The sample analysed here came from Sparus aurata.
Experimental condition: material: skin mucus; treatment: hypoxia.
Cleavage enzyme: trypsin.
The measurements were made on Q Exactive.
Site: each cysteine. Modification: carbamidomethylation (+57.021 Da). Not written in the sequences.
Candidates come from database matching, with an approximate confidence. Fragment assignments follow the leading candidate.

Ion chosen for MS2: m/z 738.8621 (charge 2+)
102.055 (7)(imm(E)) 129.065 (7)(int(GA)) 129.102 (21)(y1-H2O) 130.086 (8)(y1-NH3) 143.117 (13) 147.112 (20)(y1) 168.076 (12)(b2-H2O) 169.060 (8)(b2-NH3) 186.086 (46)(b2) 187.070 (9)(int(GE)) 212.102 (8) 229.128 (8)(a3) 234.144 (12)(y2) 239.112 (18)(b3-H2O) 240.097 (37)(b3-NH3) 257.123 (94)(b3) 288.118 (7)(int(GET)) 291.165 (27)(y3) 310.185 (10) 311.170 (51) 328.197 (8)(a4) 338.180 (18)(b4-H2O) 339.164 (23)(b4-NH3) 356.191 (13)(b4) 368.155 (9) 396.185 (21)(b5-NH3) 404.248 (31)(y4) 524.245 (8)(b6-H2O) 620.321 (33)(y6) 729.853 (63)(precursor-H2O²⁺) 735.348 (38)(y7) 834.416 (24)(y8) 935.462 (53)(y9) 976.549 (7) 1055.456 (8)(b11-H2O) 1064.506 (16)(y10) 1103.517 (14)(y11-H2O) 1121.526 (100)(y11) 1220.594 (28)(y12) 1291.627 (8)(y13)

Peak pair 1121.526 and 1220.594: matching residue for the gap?
Peak-to-peak difference 99.068; matches valine (V), residue mass 99.068.

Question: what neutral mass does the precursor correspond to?
1475.710 Da, i.e. (m/z − 1.00728) × 2.

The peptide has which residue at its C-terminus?
It is lysine (K).

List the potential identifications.
QGAVGETVDSELGSK (99%)

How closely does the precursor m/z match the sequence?
Referenced to the computed m/z of 738.8625, the error is -0.5 ppm.